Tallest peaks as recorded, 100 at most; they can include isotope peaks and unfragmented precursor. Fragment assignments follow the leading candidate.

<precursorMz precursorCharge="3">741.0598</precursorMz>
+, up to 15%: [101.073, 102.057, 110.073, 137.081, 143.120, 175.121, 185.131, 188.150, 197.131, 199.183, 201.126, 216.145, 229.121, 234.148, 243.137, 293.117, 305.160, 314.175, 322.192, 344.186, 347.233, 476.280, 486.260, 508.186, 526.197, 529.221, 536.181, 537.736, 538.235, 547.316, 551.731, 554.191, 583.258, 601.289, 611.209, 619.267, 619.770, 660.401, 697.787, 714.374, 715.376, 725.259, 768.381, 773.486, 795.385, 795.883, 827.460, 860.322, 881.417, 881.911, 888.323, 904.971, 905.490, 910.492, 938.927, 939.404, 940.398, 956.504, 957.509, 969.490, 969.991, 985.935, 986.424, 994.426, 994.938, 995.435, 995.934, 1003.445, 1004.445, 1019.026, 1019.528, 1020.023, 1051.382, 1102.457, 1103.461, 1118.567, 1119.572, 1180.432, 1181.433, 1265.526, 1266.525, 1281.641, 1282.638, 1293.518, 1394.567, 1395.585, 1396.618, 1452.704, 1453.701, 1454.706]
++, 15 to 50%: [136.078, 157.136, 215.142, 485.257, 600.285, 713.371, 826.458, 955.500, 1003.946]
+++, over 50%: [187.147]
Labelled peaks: 102.057 imm. E | 110.073 imm. H | 136.078 imm. Y | 137.081 imm. Y 13C | 157.136 a2 | 185.131 b2 | 234.148 y2 | 314.175 internal LAE | 322.192 y6-NH3++ | 347.233 y3 | 476.280 y4 | 547.316 y5 | 660.401 y6 | 773.486 y7 | 904.971 y16++ | 969.490 y17++ | 969.991 y17++ 13C | 1019.026 y18++ | 1019.528 y18++ 13C | 1020.023 y18++ 13C2
Interpretation: AIVEATTHFEDYALLAELSK
Certainty: 99%
Modified residues: none; Elemental formula: C101H157N23O33; Share of listed intensity explained: 19%; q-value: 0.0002; Protein match: Pyridoxal 5'-phosphate synthase subunit PdxS (pdxS, A0AAW9K287); Order not fixed by the main ion series: A1-I2, A5-A13, S19-K20
Likely interfering peptide: TLEDDGHGNYYEIIDYFR, 3+, precursor 740.68. Ions: 175.121 y1 | 215.142 b2 | 344.186 b3 | 485.257 y3 | 600.285 y4 | 713.371 y5 | 826.458 y6 | 955.500 y7 | 1102.457 b10 | 1118.567 y8 | 1265.526 b11 | 1394.567 b12 | 1452.704 y11

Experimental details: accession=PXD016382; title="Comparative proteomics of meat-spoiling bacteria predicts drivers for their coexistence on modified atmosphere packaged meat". The sample: material: bacterial cells; medium: meat simulation medium; time: exponential growth phase. Proteins were subjected to digestion with trypsin. Fragment spectra were generated by HCD and measured on Q Exactive HF-X.